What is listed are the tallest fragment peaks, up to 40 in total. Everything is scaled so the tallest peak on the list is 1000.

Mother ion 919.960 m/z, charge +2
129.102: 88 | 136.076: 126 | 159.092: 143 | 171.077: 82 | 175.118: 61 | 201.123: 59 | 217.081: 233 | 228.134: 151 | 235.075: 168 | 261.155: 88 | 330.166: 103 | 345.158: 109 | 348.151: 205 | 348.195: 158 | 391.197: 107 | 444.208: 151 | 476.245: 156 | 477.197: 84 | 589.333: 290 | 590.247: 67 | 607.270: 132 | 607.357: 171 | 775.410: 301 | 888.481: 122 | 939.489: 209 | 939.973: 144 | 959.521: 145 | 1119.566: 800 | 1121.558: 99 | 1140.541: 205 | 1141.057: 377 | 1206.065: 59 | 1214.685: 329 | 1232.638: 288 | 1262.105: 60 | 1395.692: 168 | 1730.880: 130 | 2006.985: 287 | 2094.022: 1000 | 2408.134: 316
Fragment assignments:
m/z 129.102: y1-H2O
m/z 136.076: immonium Y
m/z 159.092: immonium W
m/z 217.081: b2
m/z 228.134: int. LN
m/z 261.155: y2
m/z 330.166: b3
m/z 345.158: int. IC[Carbamidomethyl]A
m/z 391.197: int. LNY
m/z 444.208: b4
m/z 476.245: y4
m/z 589.333: y5
m/z 590.247: b5-NH3
m/z 607.270: b5
m/z 775.410: y6
m/z 888.481: y7
m/z 959.521: y8
m/z 1119.566: y9
m/z 1232.638: y10
m/z 1395.692: y11
Potential peptides:
* TDLNYIC[Carbamidomethyl]ALWLQSNK (prob. 0.99)
Monoisotopic mass: 1837.9033 Da | Share of listed intensity explained: 47% | Bond coverage: 11 of 14 | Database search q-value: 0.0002 | Protein: Male fertility factor kl3 (kl-3, A8Y5B7) | Protein positions: 4562-4576 | Protein's organism: Drosophila melanogaster | Precursor neutral mass: 1837.905 Da | Order not fixed by the main ion series: T1-D2, Q12-S13, N14-K15
Apparently also in the isolation window: M[Oxidation]SLEWSEFSSDLDTRPNAWSILR (3+, m/z 919.44): y1 175.118, b2 235.075, b4 477.197, y15 1730.880, y17 2006.985, y18 2094.022

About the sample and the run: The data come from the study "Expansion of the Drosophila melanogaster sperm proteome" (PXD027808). This one is from Drosophila melanogaster. Sperm in LDS buffer with reducing agent, 1D SDS-PAGE, in-gel trypsin digestion; nano C18 EASY-spray column, 120 min acetonitrile gradient; Q Exactive, data-dependent Top 20 MS/MS. Conditions of this sample: strain: w1118; material: sperm from seminal vesicles; time: 7 days old; medium: cornmeal medium. Digestion enzyme: trypsin. MS used: Q Exactive.